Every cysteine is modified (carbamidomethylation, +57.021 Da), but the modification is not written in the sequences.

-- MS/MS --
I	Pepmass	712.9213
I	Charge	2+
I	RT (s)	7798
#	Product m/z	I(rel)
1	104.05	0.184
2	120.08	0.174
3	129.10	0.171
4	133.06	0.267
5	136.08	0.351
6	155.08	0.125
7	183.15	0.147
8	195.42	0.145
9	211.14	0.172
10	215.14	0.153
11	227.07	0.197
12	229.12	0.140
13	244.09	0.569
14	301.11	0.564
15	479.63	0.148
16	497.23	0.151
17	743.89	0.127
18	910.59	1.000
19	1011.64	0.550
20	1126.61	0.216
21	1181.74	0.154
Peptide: DQGLTPLLDLVLK
Reliability: highly likely
Alternative assignments: none in contention
Elemental formula: C65H113N15O20
Calculated mass: 1423.8286 Da
Explained intensity: 70%
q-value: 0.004
Matched peaks: 129.10 y1-H2O+; 183.15 int(PL-CO); 211.14 int(PL); 215.14 int(LT); 227.07 b2-NH3+; 229.12 int(LD); 244.09 b2+; 301.11 b3+; 497.23 b5-H2O+; 910.59 y8+; 1011.64 y9+; 1181.74 y11+

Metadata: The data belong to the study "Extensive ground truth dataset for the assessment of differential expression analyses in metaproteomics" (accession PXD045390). Digestion was done with trypsin. Which instrument and fragmentation? Orbitrap Exploris 480 and HCD.